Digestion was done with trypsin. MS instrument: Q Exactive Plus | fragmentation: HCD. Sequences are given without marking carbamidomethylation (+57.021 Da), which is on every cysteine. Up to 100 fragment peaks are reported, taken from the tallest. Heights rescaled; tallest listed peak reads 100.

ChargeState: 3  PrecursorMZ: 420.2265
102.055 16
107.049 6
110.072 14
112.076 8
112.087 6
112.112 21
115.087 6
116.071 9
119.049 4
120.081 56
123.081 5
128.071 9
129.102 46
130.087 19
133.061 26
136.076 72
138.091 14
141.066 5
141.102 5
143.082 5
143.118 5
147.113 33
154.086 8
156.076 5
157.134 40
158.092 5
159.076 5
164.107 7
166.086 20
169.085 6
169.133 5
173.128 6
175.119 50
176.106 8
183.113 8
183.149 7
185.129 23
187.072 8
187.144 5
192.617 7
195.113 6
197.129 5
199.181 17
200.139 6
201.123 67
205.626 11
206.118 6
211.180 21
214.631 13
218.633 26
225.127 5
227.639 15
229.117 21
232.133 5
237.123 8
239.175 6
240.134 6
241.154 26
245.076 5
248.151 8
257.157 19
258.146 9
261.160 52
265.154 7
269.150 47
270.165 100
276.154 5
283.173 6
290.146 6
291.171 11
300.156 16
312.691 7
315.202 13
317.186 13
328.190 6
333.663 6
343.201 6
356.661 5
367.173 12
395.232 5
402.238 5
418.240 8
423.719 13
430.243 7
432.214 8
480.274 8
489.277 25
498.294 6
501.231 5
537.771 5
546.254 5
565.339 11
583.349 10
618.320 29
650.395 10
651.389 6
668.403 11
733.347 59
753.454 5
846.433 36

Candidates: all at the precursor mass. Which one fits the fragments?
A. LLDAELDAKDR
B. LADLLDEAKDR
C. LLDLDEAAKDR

LADLLDEAKDR, listed as B. The counts of b and y ions that match are 6 for A, 12 for B and 4 for C.

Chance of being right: 0.99
Ion assignments: imm E (102.055), imm R-NH3 (112.087), a2+ (157.134), y1-NH3+ (158.092), y1+ (175.119), b2+ (185.129), y2+ (290.146), b3+ (300.156), y6++ (367.173), b4-H2O+ (395.232), y3+ (418.240), y7++ (423.719), y4+ (489.277), y9++ (537.771), y5+ (618.320), y6+ (733.347), y7+ (846.433)